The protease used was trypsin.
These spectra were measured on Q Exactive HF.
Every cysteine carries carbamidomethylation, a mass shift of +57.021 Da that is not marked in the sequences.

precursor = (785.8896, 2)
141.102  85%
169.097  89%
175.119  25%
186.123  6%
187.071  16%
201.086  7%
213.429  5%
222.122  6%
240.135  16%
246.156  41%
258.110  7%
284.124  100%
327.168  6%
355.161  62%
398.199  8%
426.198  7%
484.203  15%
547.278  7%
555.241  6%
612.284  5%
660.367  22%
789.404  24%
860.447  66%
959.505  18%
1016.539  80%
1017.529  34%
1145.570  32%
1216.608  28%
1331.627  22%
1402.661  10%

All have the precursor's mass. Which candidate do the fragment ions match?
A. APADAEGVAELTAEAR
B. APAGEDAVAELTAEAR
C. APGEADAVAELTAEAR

Answer: A

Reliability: secure
Ion assignments: {"284.12": "internal PAD", "169.10": "b2", "141.10": "a2", "1016.54": "y10", "860.45": "y8", "355.16": "b4", "246.16": "y2", "1145.57": "y11", "1216.61": "y12", "175.12": "y1", "789.40": "y7", "660.37": "y6", "1331.63": "y13", "959.51": "y9", "187.07": "internal AD", "240.14": "b3", "484.20": "internal PADAE", "1402.66": "y14", "547.28": "y5", "201.09": "internal AE", "426.20": "b5", "258.11": "internal ADA", "327.17": "a4", "555.24": "b6", "222.12": "b3-H2O"}